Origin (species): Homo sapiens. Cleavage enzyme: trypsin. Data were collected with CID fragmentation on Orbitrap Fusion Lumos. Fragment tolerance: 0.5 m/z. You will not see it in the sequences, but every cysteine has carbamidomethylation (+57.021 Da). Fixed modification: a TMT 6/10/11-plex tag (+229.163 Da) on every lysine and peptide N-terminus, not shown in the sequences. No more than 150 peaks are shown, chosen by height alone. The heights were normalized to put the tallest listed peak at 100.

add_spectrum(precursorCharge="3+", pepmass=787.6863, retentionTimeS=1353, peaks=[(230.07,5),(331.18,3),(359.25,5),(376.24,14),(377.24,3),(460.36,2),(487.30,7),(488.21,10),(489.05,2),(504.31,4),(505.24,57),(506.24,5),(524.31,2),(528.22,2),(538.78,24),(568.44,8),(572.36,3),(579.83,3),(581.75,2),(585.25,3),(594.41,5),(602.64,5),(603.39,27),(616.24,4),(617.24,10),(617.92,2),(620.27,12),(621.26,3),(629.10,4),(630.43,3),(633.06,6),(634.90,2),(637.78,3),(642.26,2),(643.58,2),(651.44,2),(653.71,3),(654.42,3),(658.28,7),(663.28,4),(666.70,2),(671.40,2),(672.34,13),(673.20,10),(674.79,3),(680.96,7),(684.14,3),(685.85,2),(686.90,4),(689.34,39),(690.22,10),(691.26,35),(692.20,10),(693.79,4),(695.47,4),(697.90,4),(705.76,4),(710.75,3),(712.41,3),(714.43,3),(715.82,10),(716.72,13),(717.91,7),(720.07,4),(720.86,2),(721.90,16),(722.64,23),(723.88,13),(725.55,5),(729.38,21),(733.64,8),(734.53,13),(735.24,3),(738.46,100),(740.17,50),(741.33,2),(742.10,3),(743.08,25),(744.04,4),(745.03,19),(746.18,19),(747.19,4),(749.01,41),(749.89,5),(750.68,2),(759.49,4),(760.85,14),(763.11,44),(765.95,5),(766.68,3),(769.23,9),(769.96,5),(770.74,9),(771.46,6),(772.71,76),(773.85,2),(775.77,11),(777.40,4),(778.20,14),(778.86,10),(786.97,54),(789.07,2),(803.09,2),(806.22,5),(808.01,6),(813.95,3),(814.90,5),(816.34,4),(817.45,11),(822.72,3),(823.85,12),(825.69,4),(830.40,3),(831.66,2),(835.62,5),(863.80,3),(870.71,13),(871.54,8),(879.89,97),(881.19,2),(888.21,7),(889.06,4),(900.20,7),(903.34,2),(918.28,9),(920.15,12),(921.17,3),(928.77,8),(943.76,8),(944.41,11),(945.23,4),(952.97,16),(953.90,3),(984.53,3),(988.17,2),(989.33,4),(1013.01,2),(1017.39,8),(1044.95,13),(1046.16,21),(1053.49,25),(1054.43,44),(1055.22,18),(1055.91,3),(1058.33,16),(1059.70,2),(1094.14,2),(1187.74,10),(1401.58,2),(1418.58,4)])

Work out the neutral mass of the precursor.
2360.037 Da = 3 × (m/z − 1.00728).

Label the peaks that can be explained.
y1 at 376.24, y2 at 505.24, y3 at 620.27, y4 at 691.26, y5 at 806.22, y7++ at 538.78, y8++ at 603.39, y10++ at 722.64, y11++ at 772.71, b2 at 488.21, b3 at 617.24, b4 at 746.18, b5 at 817.45, b6 at 918.28, b7 at 989.33, b11++ at 778.20, y13-H3PO4++ at 823.85, y15-H3PO4++ at 952.97, b10-H3PO4++ at 672.34, b11-H3PO4++ at 729.38, b11-H2O++ at 769.23, b14-H3PO4++ at 879.89, b15-H3PO4++ at 944.41, b8-H3PO4 or y7-H2O at 1058.33, y1 isotope at 377.24, b2 isotope at 489.05, y2 isotope at 506.24, y3 isotope at 621.26, y4 isotope at 692.20, b4 isotope at 747.19

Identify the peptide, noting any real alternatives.
EEEEATAS(ph)ERNDADEK
Estimated probability: 99%

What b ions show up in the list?
b2, b3, b4, b5, b6, b7 and b11.

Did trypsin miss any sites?
Number missed: 1, directly after R10.

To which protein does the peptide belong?
G patch domain-containing protein 4 (GPATCH4, Q5T3I0), residues 213 to 228.